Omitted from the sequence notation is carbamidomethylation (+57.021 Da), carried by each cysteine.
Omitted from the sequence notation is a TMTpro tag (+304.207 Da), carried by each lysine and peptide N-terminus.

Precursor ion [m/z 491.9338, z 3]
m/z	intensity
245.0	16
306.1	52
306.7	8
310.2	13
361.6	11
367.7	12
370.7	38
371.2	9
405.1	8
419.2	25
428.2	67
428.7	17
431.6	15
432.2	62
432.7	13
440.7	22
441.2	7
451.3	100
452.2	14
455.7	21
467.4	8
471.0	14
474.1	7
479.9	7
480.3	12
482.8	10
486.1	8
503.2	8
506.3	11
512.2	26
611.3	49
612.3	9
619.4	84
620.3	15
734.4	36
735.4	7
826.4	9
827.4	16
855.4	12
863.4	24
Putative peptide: NSIDECK
Est. probability: 0.99
Modifications: only the fixed ones | Theoretical neutral mass: 1472.7790 Da | Share of listed intensity explained: 73% | Backbone bonds with an ion: 5 of 6 | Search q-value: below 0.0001 | From protein: DNA-directed RNA polymerase subunit beta (rpoB, A0A291QE99) | Protein's organism: Streptomyces formicae | Neutral mass: 1472.780 Da | Order not fixed by the main ion series: N1-S2
Fragment assignments: 451.3: y1, 611.3: y2, 306.1: y2(2+), 370.7: y3(2+), 855.4: y4, 428.2: y4(2+), 506.3: b2, 619.4: b3, 734.4: b4, 367.7: b4(2+), 863.4: b5, 432.2: b5(2+), 512.2: b6(2+), 503.2: b6-18(2+), 419.2: b1 or y4-18(2+), 486.1: precursor-18(3+), 452.2: y1 iso1, 612.3: y2 iso1, 620.3: b3 iso1, 735.4: b4 iso1

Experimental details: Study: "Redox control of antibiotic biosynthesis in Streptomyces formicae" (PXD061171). The sample is from Streptomyces formicae. Peptides were generated by digestion with trypsin. Instrument used: Orbitrap Eclipse. Fragmentation used: CID. Fragment masses are of low resolution, good to about 0.5 m/z.